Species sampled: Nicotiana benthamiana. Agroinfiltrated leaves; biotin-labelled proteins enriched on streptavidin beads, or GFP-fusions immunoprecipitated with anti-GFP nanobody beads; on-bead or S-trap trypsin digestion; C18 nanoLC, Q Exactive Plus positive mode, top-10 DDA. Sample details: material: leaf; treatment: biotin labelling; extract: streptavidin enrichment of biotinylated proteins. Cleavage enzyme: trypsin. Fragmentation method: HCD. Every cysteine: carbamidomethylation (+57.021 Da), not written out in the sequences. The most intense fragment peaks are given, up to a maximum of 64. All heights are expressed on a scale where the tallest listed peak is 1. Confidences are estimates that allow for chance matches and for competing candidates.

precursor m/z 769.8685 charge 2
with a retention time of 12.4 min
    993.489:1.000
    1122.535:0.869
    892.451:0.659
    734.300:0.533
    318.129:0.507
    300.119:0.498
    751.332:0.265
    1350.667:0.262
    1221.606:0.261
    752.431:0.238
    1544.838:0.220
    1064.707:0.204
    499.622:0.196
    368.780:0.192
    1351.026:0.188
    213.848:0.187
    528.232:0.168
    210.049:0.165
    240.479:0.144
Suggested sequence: TSEVETSQSQSLSR
Reliability: 0.90
Lower-ranked matches: none close
Mods: none
Molecular formula: C60H103N19O28
Precursor mass error: +0.3 ppm
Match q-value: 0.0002
Protein: Transmembrane protein 64-like isoform X1 (LOC104225264, A0A1U7WKX6)
Marked peaks: 892.451 y8; 993.489 y9; 1122.535 y10; 1221.606 y11; 1350.667 y12; 318.129 b3; 300.119 b3-H2O; 528.232 b5-H2O